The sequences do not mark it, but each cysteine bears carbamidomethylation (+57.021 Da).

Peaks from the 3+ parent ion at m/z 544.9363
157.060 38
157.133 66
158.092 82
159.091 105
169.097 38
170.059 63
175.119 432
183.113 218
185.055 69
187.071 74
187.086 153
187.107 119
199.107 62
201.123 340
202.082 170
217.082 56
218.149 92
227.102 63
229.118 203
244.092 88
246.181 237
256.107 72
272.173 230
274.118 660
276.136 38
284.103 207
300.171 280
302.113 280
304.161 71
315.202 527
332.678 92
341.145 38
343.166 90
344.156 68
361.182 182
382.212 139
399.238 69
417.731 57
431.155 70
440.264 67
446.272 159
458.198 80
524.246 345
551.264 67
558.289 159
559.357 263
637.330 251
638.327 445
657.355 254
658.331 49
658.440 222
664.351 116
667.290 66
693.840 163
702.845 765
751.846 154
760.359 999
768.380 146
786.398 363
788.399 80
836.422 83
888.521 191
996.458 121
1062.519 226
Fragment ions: 175.119: y1 +R, 304.161: y2 +E, 361.182: y3 +G, 524.246: y4 +Y, 637.330: y5 +L, 836.422: y7 +AQ, 1062.519: y9 +PE, 638.327: y11++ +GR, 702.845: y12++ +E, 760.359: y13++ +D, 229.118: b2 +LD, 158.092: y1-NH3, 344.156: y3-NH3, 693.840: y12-H2O++, 751.846: y13-NH3++, 201.123: a2, 187.071: int(EG), 199.107: int(PE-CO), 227.102: int(PE), 458.198: int(DEGR)
Leading candidate: LDEGRPEAQLYGER (0.99)
PTMs: none
Molecular formula: C69H109N21O25
Precursor mass error: -2.0 ppm
Share of listed intensity explained: 43%
Cleavages seen: 10 of 13
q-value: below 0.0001
Precursor neutral mass: 1631.787 Da
Likely also present: DWEVNEPAK, charge 2, m/z 544.26; its peaks: 218.149: y2, 302.113: b2, 315.202: y3, 431.155: b3, 558.289: y5, 657.355: y6, 786.398: y7

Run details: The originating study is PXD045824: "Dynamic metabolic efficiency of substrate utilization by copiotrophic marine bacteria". The study's record names Alteromonas macleodii and Ruegeria pomeroyi DSS-3. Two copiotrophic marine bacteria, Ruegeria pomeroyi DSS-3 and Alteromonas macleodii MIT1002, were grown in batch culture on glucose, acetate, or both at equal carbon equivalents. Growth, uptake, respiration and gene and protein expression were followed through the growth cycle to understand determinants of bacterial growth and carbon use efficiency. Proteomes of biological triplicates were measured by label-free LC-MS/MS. Conditions of this sample: strain: DSS-3; material: cells; medium: acetate. Peptides were generated by digestion with trypsin. Data acquired on Orbitrap Fusion.